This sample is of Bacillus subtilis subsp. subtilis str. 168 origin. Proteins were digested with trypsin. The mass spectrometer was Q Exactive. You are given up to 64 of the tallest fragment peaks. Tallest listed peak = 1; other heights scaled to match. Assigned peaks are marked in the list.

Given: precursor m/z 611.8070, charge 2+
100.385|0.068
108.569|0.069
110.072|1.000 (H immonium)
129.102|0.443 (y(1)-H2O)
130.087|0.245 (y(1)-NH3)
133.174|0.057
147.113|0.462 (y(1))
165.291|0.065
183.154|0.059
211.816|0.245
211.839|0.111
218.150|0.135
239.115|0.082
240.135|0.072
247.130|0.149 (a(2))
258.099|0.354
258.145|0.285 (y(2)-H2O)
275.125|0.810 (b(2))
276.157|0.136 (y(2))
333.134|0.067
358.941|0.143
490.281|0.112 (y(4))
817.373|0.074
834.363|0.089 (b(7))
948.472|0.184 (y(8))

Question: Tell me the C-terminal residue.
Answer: That is lysine (K).

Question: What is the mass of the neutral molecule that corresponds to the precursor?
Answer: A neutral mass of 1221.599 Da follows from (m/z − 1.00728) × 2.

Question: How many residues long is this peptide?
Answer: Peptide length = 10 residues.

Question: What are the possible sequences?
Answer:
1) HHTVEETIEK (prob. 0.99)

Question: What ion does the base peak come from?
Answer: The peak at m/z 110.072 is the ion H immonium, which here means the immonium ion of histidine.

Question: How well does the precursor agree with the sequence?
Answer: Expected m/z 611.8068; deviation +0.4 ppm.

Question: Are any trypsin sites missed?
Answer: No missed sites.